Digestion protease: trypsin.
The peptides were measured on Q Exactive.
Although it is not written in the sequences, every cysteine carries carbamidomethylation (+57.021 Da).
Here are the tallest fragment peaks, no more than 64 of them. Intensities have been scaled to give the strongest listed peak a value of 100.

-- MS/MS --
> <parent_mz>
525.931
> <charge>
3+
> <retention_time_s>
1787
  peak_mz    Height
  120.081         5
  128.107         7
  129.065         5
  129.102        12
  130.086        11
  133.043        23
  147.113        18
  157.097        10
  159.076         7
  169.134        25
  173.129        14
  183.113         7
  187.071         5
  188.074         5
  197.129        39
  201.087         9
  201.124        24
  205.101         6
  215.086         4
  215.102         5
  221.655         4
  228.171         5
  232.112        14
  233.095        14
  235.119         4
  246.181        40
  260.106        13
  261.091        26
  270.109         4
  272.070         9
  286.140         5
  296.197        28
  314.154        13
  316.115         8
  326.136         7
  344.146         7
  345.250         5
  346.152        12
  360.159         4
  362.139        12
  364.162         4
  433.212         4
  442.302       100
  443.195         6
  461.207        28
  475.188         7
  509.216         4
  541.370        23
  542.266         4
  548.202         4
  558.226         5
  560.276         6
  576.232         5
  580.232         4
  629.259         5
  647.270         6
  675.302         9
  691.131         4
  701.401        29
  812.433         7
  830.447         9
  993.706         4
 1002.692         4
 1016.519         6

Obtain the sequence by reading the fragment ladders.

A precursor at m/z 525.931 with charge 3+ means a neutral mass of 1574.771 Da.

Starting from water plus a proton (19.018), the y series reads from the C-terminus:
y1 147.113: +128.095 = K
y2 246.181: +99.068 = V
y3 345.250: +99.069 = V
y4 442.302: +97.052 = P
y5 541.370: +99.068 = V
y6 701.401: +160.031 = C(+57.02)
y7 830.447: +129.046 = E
Difference between MH+ and the last y ion: 745.33 = a stretch that the mass alone does not identify

The b ions, taken from the N-terminus, build up from a proton (1.007):
b2 201.124: +200.117 = perhaps L/I + S, or T + V (order unknown)
b4 461.207: +260.083 = perhaps E + M (order unknown)
b5 560.276: +99.069 = V
b6 675.302: +115.026 = D

Between the cleavages of b 675.302 and y 830.447, by the precursor mass: 71.04 = A

These steps get as far as [200.117 Da][260.083 Da]VDAECVPVVK, leaving the gaps open.

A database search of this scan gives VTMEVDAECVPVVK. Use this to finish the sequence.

200.117: VT, 200.116 by calculation
260.083: ME, 260.083 by calculation
The peptide's calculated mass is 1574.768 Da.

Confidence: 99%
Assignments: 147.113 is y(1) +K; 246.181 is y(2) +V; 345.250 is y(3) +V; 173.129 is y(3) 2+; 442.302 is y(4) +P; 221.655 is y(4) 2+; 541.370 is y(5) +V; 701.401 is y(6) +C; 830.447 is y(7) +E; 201.124 is b(2) +VT; 461.207 is b(4) +ME; 560.276 is b(5) +V; 675.302 is b(6) +D; 129.102 is y(1)-H2O; 130.086 is y(1)-NH3; 228.171 is y(2)-H2O; 812.433 is y(7)-H2O; 183.113 is b(2)-H2O; 314.154 is b(3)-H2O; 443.195 is b(4)-H2O; 542.266 is b(5)-H2O; 433.212 is a(4); 159.076 is internal DA-CO; 169.134 is internal VP-CO; 187.071 is internal DA; 197.129 is internal VP; 201.087 is internal AE; 205.101 is internal TM-CO; 215.086 is internal TM-H2O; 215.102 is internal VD; 232.112 is internal CV-CO; 233.095 is internal TM; 260.106 is internal CV; 261.091 is internal ME; 286.140 is internal VDA; 296.197 is internal VPV; 316.115 is internal DAE; 326.136 is internal EVD-H2O; 344.146 is internal EVD; 360.159 is internal MEV; 362.139 is internal TME; 475.188 is internal MEVD; 133.043 is imm C(cam)